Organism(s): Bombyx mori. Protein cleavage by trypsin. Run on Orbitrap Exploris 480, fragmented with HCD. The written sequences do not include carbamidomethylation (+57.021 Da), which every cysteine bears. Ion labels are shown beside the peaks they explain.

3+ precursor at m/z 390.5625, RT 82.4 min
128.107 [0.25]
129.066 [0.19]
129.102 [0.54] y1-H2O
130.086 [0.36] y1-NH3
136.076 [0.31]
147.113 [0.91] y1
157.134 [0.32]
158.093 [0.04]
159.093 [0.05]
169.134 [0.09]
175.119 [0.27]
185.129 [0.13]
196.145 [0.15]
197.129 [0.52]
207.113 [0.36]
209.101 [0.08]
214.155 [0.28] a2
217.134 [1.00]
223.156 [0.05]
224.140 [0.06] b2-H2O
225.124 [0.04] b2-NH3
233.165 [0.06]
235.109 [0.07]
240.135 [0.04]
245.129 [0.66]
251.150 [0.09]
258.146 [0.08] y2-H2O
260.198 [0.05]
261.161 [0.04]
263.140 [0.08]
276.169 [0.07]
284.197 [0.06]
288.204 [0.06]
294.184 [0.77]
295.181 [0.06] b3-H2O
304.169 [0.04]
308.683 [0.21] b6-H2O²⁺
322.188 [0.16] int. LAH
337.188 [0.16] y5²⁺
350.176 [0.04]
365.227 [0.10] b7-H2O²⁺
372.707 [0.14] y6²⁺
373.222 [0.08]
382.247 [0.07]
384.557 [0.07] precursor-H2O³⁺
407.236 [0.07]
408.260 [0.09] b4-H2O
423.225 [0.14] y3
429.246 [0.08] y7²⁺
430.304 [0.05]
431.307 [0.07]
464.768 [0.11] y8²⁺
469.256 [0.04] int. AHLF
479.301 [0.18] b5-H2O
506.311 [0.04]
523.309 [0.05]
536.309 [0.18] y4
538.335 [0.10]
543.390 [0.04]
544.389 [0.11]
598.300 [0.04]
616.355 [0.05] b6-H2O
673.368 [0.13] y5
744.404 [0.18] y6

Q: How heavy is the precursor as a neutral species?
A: (m/z − 1.00728) × 3 = 1168.666 Da.

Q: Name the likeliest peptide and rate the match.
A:
#1 QIALAHLFEK (very strong, 99%)

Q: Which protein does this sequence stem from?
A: Aromatic-L-amino-acid decarboxylase (692675, A0A8R2GD55), residues 391 to 400; number of other genes with the same peptide: 1.

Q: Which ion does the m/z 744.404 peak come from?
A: You are looking at y6 at m/z 744.404, which corresponds to the last 6 residues (AHLFEK), charge 1+.